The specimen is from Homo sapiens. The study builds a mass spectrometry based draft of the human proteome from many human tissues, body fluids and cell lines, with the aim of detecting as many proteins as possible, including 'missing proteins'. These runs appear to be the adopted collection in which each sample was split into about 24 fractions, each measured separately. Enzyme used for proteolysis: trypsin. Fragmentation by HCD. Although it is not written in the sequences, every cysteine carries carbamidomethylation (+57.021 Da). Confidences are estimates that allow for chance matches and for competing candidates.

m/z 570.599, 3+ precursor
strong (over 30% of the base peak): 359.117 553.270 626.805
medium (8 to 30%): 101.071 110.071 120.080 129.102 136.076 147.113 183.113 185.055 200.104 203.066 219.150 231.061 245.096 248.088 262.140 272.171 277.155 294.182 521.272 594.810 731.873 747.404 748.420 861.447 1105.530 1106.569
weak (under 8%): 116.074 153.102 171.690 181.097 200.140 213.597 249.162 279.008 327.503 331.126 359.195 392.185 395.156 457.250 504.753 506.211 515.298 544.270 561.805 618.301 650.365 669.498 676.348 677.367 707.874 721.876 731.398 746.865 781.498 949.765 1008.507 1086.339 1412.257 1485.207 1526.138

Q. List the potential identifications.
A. DDQVFPM(ox)NPPKYDK - 99%

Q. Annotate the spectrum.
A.
y9^2+	553.270
y10^2+	626.805
b3	359.117
y6	747.404
b2	231.061
Q immonium	101.071
F immonium	120.080
a2	203.066
y9	1105.530
y1	147.113
y9-64^2+	521.272
Y immonium	136.076
y7	861.447
y10-64^2+	594.810
PM(ox) internal	245.096
y4^2+	277.155
y2	262.140
y1-18	129.102
y10-17^2+	618.301
y11^2+	676.348
a3	331.126
y9-18^2+	544.270

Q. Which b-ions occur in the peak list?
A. b2 and b3.

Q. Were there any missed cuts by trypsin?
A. 1 missed, following K11.

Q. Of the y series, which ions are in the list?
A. y1, y2, y4, y6, y7, y9, y10 and y11.

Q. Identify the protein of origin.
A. Myosin-2 (MYH2, Q9UKX2), residues 74 to 87 (not unique: other genes encoding it, 1).